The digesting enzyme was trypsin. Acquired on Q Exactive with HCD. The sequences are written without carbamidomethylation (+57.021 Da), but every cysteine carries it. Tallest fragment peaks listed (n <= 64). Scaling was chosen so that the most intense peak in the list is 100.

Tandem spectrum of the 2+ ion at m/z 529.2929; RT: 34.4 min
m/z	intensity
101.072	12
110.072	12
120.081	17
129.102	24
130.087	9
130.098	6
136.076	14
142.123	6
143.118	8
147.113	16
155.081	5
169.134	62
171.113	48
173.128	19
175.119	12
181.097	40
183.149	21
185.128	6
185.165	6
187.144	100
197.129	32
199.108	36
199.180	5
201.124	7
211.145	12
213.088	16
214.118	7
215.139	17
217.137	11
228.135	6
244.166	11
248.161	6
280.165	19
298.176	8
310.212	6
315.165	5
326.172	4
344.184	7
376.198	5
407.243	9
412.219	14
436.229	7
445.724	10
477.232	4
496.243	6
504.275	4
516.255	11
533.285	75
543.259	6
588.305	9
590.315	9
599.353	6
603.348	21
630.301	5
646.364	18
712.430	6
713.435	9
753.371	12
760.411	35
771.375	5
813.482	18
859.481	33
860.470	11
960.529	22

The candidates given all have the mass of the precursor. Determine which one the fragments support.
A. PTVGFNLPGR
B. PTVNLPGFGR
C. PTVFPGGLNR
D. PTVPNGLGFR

Select B (PTVNLPGFGR). Counting the matched b and y ions gives 6 for A, 10 for B, 6 for C and 6 for D.

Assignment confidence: almost certain, 99%
Peaks accounted for:
Imm-F	120.08
a2	171.11
y1	175.12
b2-H2O	181.10
b2	199.11
b3-H2O	280.17
b3	298.18
internal TVN	315.17
b4	412.22
y4	436.23
y5-NH3	516.26
y5	533.29
y6	646.36
y7	760.41
y8	859.48
y9	960.53